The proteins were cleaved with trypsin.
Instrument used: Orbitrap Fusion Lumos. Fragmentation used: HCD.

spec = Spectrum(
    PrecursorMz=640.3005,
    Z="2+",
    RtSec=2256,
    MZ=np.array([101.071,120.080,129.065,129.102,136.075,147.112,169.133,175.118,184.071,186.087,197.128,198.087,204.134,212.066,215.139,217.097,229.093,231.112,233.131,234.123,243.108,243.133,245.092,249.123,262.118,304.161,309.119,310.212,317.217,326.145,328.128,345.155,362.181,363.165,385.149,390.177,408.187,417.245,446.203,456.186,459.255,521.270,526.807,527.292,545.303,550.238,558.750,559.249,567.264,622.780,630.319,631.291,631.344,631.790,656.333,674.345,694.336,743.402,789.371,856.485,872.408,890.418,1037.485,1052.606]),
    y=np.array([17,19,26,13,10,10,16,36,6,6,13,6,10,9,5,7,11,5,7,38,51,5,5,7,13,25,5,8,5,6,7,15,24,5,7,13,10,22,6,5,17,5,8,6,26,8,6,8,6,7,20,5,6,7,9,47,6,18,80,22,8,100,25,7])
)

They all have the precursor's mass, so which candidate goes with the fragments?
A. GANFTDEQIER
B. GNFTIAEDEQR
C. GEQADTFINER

A - GANFTDEQIER.

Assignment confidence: 99%
Marked peaks:
890.418: y7
789.371: y6
243.108: b3
674.345: y5
234.123: int. NF-CO
175.118: y1
129.065: b2
545.303: y4
304.161: y2
1037.485: y8
362.181: a4
417.245: y3
120.080: imm(F)
101.071: a2
345.155: int. NFT-H2O
262.118: int. NF
390.177: b4
656.333: y5-H2O
872.408: y7-H2O
249.123: int. FT
631.790: precursor-NH3 2+
186.087: int. AN
527.292: y4-H2O
567.264: y9-H2O 2+
243.133: int. IE
231.112: int. FT-H2O
215.139: int. IE-CO
363.165: int. NFT
631.291: precursor-H2O 2+